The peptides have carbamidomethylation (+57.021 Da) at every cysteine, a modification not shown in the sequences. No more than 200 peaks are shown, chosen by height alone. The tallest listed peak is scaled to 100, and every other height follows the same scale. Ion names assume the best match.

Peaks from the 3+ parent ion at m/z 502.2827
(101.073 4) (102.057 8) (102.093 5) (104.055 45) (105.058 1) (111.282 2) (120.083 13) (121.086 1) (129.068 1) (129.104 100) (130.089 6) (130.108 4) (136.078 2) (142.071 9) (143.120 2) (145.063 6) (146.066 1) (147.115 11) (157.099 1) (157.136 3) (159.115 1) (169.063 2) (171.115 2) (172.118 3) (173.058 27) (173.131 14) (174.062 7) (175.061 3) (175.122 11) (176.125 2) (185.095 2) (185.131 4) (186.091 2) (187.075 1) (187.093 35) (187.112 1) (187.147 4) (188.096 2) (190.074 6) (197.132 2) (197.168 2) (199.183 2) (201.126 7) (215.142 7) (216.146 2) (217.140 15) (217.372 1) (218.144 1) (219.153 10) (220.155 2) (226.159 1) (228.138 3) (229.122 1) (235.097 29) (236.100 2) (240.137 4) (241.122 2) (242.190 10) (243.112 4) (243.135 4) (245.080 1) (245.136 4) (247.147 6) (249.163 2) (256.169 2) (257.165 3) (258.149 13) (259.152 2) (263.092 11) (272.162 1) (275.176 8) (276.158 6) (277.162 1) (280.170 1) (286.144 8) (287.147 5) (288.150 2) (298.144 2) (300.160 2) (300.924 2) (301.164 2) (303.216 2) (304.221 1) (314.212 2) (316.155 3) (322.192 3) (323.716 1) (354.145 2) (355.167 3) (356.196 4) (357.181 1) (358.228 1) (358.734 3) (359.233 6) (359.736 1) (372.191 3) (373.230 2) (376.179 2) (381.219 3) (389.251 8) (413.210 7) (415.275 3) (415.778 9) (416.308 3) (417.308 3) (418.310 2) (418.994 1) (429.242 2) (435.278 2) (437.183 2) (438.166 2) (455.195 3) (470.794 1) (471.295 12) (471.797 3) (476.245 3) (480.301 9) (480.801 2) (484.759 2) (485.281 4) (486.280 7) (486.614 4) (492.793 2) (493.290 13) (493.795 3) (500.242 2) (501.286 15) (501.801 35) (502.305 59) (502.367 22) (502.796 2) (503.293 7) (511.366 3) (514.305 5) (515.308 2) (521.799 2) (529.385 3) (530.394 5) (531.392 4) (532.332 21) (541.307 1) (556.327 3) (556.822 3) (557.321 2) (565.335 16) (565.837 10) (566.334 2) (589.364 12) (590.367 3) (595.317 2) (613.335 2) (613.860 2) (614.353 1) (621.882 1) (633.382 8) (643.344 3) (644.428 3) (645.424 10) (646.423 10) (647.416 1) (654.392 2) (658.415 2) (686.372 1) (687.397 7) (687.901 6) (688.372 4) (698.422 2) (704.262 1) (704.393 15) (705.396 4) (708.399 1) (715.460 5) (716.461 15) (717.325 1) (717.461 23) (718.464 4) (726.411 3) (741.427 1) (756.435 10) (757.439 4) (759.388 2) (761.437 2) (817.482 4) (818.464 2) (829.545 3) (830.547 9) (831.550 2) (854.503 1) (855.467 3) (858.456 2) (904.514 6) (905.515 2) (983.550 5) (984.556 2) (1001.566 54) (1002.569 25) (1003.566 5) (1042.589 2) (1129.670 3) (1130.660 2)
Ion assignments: 147.12 y1, 276.16 y2, 589.36 y5, 704.39 y6, 817.48 y7, 904.51 y8, 1001.57 y9, 1129.67 y10, 565.34 y10^2, 621.88 y11^2, 687.40 y12^2, 263.09 b2, 376.18 b3, 129.10 y1-H2O, 130.09 y1-NH3, 258.15 y2-H2O, 983.55 y9-H2O, 556.33 y10-H2O^2, 556.82 y10-NH3^2, 245.08 b2-H2O, 235.10 a2, 298.14 internal SID-H2O, 314.21 internal SLL, 316.16 internal SID, 373.23 internal MIK, 413.21 internal PSID, 429.24 internal IDSL, 500.24 internal PSIDS, 102.06 immonium E, 104.06 immonium M, 105.06 immonium M M+1, 130.11 y1-H2O M+1, 236.10 a2 M+1, 259.15 y2-H2O M+1, 277.16 y2 M+1, 557.32 y10-NH3^2 M+1, 565.84 y10^2 M+1, 566.33 y10^2 M+2, 590.37 y5 M+1, 687.90 y12^2 M+1, 705.40 y6 M+1, 905.52 y8 M+1, 984.56 y9-H2O M+1, 1002.57 y9 M+1, 1003.57 y9 M+2
ID: MMIKPSIDSLLEK
Confidence in the match: near certain
Molecular formula: C66H117N15O20S2 | Calculated monoisotopic mass: 1503.8041 Da | Explained intensity: 37% | Cleavages seen: 10 of 12 | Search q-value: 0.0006 | Precursor neutral mass: 1503.826 Da

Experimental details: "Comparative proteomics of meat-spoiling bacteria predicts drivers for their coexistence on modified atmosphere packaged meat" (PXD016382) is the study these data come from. Recorded for this sample: material: bacterial cells; medium: meat simulation medium; time: exponential growth phase. The sample was digested using trypsin. Acquisition details: instrument Q Exactive HF-X, fragmentation HCD.